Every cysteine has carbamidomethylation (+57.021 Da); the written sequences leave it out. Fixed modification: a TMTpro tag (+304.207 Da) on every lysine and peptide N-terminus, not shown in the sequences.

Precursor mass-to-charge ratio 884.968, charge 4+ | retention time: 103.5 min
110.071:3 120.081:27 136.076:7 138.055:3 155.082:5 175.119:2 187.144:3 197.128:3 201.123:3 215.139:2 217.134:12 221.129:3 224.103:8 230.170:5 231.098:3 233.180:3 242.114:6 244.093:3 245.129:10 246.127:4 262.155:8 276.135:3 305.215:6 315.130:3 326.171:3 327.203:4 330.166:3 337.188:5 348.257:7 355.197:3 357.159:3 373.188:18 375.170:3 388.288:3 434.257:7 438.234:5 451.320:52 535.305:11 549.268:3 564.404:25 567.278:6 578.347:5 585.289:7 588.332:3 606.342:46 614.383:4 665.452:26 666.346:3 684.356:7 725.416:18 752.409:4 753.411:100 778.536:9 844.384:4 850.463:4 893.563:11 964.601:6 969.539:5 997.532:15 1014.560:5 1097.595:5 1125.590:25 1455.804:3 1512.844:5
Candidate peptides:
  ETAFPFQPGSITEVCITFDQADLTIK | 99%
PTMs: only the fixed ones
Chemical formula: C148[13C]14H252N32[15N]4O49S
Calculated monoisotopic mass: 3535.8406 Da
Order taken from the database: P8-I16, T17-Q20
Explained peaks: 120.08 is immonium F; 155.08 is int PG; 187.14 is int IT-CO; 197.13 is int IT-H2O; 201.12 is int SI; 215.14 is int IT; 217.13 is int FP-CO; 224.10 is int PGS-H2O; 231.10 is int TE; 242.11 is int PGS; 244.09 is int DQ; 245.13 is int FP; 276.14 is int FQ; 305.22 is cleaved tag; 315.13 is int DQA; 330.17 is int TEV; 355.20 is int PGSI; 357.16 is int CIT-H2O; 373.19 is int PFQ; 375.17 is int CIT; 434.26 is b1; 451.32 is y1; 535.31 is b2; 564.40 is y2; 578.35 is a3; 585.29 is int PGSITE; 588.33 is b3-H2O; 606.34 is b3; 665.45 is y3; 725.42 is a4; 753.41 is b4; 778.54 is y4; 850.46 is b5; 893.56 is y5; 964.60 is y6; 969.54 is a6; 997.53 is b6; 1097.60 is a7; 1125.59 is b7; 1455.80 is y10

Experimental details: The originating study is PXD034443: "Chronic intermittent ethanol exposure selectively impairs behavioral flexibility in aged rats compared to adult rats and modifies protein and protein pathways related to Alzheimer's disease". Sampled organism(s): Rattus norvegicus. Experimental condition: material: hippocampus; time: aged (70 weeks old at start); tmt mix: ethanol gavage and water gavage rats; fraction: 4. The proteins were cleaved with trypsin. The instrument used was Q Exactive HF.